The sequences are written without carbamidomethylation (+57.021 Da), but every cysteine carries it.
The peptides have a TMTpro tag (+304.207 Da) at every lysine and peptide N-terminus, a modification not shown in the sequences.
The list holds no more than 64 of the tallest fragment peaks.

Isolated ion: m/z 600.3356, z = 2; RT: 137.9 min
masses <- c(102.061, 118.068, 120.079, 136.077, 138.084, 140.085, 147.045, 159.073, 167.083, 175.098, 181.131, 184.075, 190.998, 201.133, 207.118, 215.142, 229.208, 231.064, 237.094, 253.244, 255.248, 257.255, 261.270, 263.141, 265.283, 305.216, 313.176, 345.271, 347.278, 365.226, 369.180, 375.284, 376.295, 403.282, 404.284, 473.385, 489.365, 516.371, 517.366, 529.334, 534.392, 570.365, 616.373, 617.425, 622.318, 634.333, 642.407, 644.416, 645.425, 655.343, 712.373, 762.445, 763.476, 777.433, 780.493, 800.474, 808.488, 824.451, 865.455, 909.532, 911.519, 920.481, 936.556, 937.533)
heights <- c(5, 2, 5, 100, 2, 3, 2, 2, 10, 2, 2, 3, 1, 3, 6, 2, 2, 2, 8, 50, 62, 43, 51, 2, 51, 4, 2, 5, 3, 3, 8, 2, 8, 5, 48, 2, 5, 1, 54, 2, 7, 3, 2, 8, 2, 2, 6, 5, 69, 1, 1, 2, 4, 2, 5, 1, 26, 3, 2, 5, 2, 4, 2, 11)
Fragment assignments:
263.141	y2
404.284	b1
517.366	b2
645.425	b3
808.488	b4
937.533	b5
617.425	a3
780.493	a4
909.532	a5
136.077	Imm-Y
305.216	cleaved tag
Ranking:
#1 VIQYEML	0.85
#2 other	0.15
Mods: only the fixed ones
Molecular formula: C49[13C]7H91N9[15N]2O15S
Calculated mass: 1198.6592 Da
Mass error: -2.2 ppm
Intensity explained: 44%
Observed mass: 1198.657 Da
Termini: one end was not made by the enzyme

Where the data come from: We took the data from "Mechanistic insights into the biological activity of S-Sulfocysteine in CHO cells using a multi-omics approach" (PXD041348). Material from Cricetulus griseus was analysed. Sample conditions: run type: fraction series; strain: CHO-K1 GS; material: cells; extract: tryptic peptides, high pH reversed-phase fraction; fraction: fraction 2. The proteins underwent trypsin digestion. Spectra from timsTOF Pro.